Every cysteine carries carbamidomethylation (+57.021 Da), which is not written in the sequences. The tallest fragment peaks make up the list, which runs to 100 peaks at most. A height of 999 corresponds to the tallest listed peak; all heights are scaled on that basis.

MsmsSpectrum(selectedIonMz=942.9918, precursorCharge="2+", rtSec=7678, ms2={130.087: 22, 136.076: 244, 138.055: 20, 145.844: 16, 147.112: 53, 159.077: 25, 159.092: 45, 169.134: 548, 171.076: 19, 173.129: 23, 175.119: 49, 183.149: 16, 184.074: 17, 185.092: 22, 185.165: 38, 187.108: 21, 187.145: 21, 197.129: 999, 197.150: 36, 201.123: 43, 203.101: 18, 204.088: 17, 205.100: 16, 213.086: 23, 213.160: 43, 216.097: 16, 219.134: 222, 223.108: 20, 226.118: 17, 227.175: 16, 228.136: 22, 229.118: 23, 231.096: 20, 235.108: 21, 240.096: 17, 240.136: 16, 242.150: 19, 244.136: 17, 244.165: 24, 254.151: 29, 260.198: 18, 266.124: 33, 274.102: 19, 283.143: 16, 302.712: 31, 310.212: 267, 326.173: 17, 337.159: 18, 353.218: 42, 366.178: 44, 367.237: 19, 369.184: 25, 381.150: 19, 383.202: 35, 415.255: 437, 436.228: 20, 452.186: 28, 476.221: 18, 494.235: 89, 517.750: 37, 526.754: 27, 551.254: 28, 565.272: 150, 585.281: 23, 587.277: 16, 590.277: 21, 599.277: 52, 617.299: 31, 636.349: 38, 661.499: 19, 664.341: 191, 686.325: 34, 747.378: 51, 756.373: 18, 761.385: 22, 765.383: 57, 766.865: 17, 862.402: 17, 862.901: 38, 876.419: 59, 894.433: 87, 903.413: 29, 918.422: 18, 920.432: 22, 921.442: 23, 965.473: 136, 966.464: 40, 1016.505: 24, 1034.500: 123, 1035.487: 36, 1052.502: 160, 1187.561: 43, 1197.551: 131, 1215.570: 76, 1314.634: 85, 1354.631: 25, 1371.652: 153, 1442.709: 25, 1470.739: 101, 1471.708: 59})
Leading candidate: IDHQAVTEASYVGVPVIS
Est. probability: 99%
Elemental formula: C84H133N21O28
Monoisotopic mass: 1883.9629 Da
Precursor mass error: +3.3 ppm
Share of listed intensity explained: 80%
Bond coverage: 14 of 17
From protein: Small ribosomal subunit protein uS2 (rps-0, P46769)
Protein positions: 129-146
Measured neutral mass: 1883.969 Da
Peptide ends: one end was not made by the enzyme
Order taken from the database: I1-D2, P15-V16, I17-S18
Assignments:
ion	m/z
int(VP)	197.129
int(VP-CO)	169.134
y4	415.255
int(PVI)	310.212
imm Y	136.076
y2	219.134
b6	664.341
b10	1052.502
b13	1371.652
b5	565.272
b9	965.473
b11-H2O	1197.551
b10-H2O	1034.500
b14	1470.739
b4	494.235
b8	894.433
b12	1314.634
b11	1215.570
b8-H2O	876.419
b7	765.383
b11-H2O++	599.277
b7-H2O	747.378
b3	366.178
a2	201.123
int(VI)	213.160
a11	1187.561
int(VGVP)	353.218
int(VI-CO)	185.165
a6	636.349
b10-H2O++	517.750
b10-NH3	1035.487
b13++	686.325
int(HQ)	266.124
int(GVP)	254.151
int(DHQA)	452.186
b10++	526.754
int(AS)	159.077
b13-NH3	1354.631
int(TE-H2O)	213.086
b2	229.118
int(TE)	231.096
int(HQAV)	436.228
int(DHQ)	381.150
int(TE-CO)	203.101
int(HQA)	337.159
b4-H2O	476.221

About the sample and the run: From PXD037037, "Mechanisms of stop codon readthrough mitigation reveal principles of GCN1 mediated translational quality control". Organisms in this study: Caenorhabditis elegans and Homo sapiens. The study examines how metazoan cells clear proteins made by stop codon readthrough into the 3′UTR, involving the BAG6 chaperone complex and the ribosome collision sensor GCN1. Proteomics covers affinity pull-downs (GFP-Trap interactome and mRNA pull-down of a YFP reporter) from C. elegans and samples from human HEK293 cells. Worm lysates were used for GFP-Trap or UV-crosslinked biotinylated-probe mRNA pull-down. Bound proteins were digested on-bead with the iST kit (trypsin) and measured label-free on a Q Exactive HF. Digested with trypsin. Measured on Q Exactive HF (HCD).